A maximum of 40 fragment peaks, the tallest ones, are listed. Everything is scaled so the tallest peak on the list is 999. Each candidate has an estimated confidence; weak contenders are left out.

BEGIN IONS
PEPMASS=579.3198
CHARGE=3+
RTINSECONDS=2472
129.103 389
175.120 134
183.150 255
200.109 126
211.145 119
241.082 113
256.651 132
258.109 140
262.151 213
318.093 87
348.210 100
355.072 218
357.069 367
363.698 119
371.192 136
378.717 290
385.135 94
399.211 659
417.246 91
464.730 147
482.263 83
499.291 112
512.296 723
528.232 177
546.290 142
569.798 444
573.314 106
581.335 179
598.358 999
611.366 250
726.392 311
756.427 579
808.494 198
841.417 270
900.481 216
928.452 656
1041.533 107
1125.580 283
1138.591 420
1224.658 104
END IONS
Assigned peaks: 175.12 y1 +R, 262.15 y2 +S, 399.21 y3 +H, 200.11 y3 2+, 512.30 y4 +I, 256.65 y4 2+, 611.37 y5 +V, 726.39 y6 +D, 363.70 y6 2+, 841.42 y7 +D, 928.45 y8 +S, 464.73 y8 2+, 1041.53 y9 +L, 1138.59 y10 +P, 569.80 y10 2+, 499.29 b4, 598.36 b5 +V, 348.21 b6 2+ +P, 808.49 b7 +L, 1125.58 b10 +SDD, 1224.66 b11 +V, 482.26 b4-NH3, 581.34 b5-NH3, 573.31 p-H2O 3+, 183.15 int(PL-CO), 211.15 int(PL), 258.11 int(Q[Deamidated]Q), 318.09 int(SDD), 371.19 int(LQ[Deamidated]Q), 528.23 int(PLSDD)
Likeliest peptide: KLQ[Deamidated]QVPLSDDVIHSR - 60%; alternatively KLQQ[Deamidated]VPLSDDVIHSR - 40%
Localization is not certain.
Protein match: Protein FAM200C (FAM200C, Q8IZ13); Residues: 135-149; Species: Homo sapiens

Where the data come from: The sample originates from Homo sapiens. The digest was prepared with trypsin. Fragment ions were generated by HCD.